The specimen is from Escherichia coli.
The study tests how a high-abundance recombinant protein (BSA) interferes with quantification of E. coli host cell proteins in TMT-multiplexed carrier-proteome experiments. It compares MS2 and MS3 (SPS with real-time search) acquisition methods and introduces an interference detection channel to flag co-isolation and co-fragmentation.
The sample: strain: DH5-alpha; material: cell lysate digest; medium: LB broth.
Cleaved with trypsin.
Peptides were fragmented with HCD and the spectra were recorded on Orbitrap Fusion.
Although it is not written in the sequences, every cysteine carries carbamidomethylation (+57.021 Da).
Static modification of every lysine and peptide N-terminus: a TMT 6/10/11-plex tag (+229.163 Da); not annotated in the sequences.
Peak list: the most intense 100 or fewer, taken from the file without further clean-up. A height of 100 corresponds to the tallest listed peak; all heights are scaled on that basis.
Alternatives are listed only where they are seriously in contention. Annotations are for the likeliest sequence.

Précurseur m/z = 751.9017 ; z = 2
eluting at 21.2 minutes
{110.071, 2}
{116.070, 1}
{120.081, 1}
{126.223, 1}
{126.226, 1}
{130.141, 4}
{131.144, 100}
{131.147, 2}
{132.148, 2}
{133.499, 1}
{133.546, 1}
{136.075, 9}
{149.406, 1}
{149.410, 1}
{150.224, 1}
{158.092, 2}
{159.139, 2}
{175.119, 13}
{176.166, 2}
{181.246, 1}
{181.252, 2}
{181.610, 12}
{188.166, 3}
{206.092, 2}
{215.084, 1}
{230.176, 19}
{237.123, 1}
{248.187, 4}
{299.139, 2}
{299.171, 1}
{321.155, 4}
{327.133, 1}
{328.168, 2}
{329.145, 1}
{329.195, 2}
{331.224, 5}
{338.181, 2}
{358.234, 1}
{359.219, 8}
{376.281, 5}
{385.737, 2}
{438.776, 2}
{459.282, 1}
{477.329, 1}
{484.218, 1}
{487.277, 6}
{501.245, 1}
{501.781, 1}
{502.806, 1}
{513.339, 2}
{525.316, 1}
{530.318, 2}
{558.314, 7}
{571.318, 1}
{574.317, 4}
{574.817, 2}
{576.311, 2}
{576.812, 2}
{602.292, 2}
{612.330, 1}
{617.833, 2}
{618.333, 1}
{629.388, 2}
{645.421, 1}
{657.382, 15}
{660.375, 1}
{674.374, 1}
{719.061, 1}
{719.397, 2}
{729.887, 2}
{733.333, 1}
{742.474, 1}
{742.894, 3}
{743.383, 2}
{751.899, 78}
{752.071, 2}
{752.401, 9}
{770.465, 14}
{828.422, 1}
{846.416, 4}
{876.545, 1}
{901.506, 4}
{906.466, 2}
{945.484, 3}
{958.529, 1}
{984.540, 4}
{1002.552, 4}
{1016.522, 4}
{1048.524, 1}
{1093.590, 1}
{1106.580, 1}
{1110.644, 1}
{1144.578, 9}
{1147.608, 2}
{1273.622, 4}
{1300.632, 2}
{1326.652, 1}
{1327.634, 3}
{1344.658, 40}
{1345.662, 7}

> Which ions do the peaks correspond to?
175.12 (y1 +R) | 338.18 (y2 +Y) | 501.25 (y3 +Y) | 602.29 (y4 +T) | 733.33 (y5 +M) | 846.42 (y6 +L) | 945.48 (y7 +V) | 1016.52 (y8 +A) | 1144.58 (y9 +Q) | 359.22 (b1 +E) | 487.28 (b2 +Q) | 558.31 (b3 +A) | 657.38 (b4 +V) | 770.47 (b5 +L) | 901.51 (b6 +M) | 1002.55 (b7 +T) | 158.09 (y1-17) | 321.16 (y2-17) | 484.22 (y3-17) | 984.54 (b7-18) | 1147.61 (b8-18) | 459.28 (a2) | 530.32 (a3) | 742.89 (precursor-18^2+) | 743.38 (precursor-17^2+) | 751.90 (precursor^2+) | 299.14 (YY-28 internal) | 299.17 (QAV internal) | 327.13 (YY internal) | 136.08 (immonium Y) | 130.14 (reporter) | 131.14 (reporter) | 131.15 (reporter) | 132.15 (reporter 13C) | 752.40 (precursor^2+ 13C)

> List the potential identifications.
{"EQAVLMTYYR": 0.99}

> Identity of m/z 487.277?
The peak at m/z 487.277 is the ion b2, which here means the first 2 residues (EQ), charge 1+.